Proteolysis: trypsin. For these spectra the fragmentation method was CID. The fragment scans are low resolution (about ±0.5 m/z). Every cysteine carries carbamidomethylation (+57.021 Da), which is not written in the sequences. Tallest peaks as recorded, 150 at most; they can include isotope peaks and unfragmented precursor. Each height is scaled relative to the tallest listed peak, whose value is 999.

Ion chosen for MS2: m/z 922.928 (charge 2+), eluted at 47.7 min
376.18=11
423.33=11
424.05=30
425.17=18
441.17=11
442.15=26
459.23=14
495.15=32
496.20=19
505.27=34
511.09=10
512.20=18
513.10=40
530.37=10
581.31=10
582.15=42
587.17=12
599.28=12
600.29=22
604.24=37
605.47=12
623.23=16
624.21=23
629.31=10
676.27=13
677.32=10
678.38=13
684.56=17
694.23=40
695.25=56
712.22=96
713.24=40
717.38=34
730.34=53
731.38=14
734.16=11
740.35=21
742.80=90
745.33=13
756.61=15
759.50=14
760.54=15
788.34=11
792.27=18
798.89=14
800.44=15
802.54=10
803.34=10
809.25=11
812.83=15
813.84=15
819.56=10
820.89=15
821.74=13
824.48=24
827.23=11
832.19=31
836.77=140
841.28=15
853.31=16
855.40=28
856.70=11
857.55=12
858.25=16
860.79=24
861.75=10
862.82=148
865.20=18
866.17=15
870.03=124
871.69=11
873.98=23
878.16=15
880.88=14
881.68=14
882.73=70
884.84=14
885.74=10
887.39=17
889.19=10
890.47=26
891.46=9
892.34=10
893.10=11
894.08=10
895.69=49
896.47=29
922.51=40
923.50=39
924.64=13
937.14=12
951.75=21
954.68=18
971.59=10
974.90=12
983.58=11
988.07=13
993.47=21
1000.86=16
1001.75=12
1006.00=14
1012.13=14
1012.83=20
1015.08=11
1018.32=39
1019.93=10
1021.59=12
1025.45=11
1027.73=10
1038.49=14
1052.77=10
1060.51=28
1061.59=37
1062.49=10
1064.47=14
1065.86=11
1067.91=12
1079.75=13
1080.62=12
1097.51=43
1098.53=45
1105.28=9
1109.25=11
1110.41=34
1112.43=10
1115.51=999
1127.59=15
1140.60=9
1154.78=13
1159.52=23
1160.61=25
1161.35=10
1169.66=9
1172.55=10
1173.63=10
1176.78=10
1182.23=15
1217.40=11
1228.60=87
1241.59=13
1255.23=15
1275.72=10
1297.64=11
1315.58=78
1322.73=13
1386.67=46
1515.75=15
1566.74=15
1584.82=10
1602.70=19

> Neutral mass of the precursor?
Applying (m/z − 1.00728) × 2 yields 1843.841 Da.

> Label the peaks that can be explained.
505.27 (y4), 604.24 (y5 +V), 717.38 (y6 +I), 1018.32 (y9 +GED), 1115.51 (y10 +P), 1228.60 (y11 +L), 1315.58 (y12 +S), 1386.67 (y13 +A), 730.34 (b7), 1097.51 (y10-18), 1098.53 (y10-17), 442.15 (b4-17), 513.10 (b5-17), 600.29 (b6-17), 712.22 (b7-18), 1110.41 (b11-18), 731.38 (b7 isotope)

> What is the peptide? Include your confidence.
QNSEASLPGEDIVEDNK
Confidence: 99%

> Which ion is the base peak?
Ion: y10. m/z: 1115.51. Corresponds to the last 10 residues (PGEDIVEDNK), charge 1+.